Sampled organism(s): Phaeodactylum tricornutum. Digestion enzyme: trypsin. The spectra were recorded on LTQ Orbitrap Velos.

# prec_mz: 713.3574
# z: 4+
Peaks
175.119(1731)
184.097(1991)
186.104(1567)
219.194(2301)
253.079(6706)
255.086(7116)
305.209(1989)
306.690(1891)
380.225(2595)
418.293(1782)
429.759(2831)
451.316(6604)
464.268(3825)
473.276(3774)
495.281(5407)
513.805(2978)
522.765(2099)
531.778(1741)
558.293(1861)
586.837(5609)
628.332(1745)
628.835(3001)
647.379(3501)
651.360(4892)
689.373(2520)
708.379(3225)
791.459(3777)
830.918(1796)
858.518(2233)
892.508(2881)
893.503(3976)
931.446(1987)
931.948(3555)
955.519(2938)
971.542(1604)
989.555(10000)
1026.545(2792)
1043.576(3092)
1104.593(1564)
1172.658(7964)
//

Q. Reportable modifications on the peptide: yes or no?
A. Yes. Reportable: an iTRAQ 8-plex tag on the N-terminus.

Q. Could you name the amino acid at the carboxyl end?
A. Arginine (R)

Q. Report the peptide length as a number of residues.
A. It has 22 residues.

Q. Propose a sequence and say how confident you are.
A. [iTRAQ8plex]-GLHFVSVQENEDSDPTGFWLLR 90%

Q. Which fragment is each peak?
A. 175.119: y1, 791.459: y6, 892.508: y7, 989.555: y8, 495.281: y8++, 1104.593: y9, 306.690: b3++, 380.225: b4++, 858.518: b5, 429.759: b5++, 473.276: b6++, 1172.658: b8, 586.837: b8++, 651.360: b9++, 708.379: b10++, 931.446: b14++, 971.542: y8-H2O, 464.268: b6-H2O++, 513.805: b7-H2O++, 931.948: b14++ 13C